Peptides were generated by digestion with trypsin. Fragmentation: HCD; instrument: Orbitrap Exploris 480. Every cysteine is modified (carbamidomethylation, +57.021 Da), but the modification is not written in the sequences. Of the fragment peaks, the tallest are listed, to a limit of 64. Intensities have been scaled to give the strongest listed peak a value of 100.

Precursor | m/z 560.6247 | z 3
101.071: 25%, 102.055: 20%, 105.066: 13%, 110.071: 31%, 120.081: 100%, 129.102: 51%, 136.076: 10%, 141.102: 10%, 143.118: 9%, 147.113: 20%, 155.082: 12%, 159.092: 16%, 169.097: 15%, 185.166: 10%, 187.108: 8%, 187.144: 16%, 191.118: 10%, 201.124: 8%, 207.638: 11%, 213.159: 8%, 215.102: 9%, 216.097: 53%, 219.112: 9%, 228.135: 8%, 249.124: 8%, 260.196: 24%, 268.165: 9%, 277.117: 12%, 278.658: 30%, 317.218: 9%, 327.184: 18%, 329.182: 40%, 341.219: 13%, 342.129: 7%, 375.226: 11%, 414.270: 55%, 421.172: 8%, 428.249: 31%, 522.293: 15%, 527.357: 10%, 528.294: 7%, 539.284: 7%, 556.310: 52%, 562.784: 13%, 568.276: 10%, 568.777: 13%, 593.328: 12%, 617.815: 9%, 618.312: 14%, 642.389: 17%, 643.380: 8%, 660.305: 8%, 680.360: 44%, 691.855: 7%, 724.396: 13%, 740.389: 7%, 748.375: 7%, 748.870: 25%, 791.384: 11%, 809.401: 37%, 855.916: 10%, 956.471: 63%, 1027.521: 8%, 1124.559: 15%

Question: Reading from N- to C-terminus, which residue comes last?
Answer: Lysine, i.e. K.

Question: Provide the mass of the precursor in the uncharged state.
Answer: By the relation M = (m/z − 1.00728) × 3, M is 1678.852 Da.

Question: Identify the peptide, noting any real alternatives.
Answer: SQIVQPAFESAFDLK
P(correct): 99%

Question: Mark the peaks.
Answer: 101.071 [Imm-Q] | 102.055 [Imm-E] | 120.081 [Imm-F] | 129.102 [y1-H2O] | 141.102 [internal PA-CO] | 147.113 [y1] | 169.097 [internal PA] | 185.166 [internal IV-CO] | 191.118 [internal AF-CO] | 213.159 [internal IV] | 216.097 [b2] | 219.112 [internal AF] | 228.135 [internal VQ] | 249.124 [internal FE-CO] | 260.196 [y2] | 277.117 [internal FE] | 329.182 [b3] | 341.219 [internal QIV] | 375.226 [y3] | 421.172 [internal SAFD] | 428.249 [b4] | 522.293 [y4] | 539.284 [b5-NH3] | 556.310 [b5] | 562.784 [y10 2+] | 593.328 [y5] | 680.360 [y6] | 724.396 [b7] | 791.384 [y7-H2O] | 809.401 [y7] | 956.471 [y8] | 1124.559 [y10]

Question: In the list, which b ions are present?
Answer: b2, b3, b4, b5 and b7.

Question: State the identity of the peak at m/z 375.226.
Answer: The peak at m/z 375.226 is y3: the last 3 residues (DLK), charge 1+.

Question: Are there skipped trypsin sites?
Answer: Count: 0.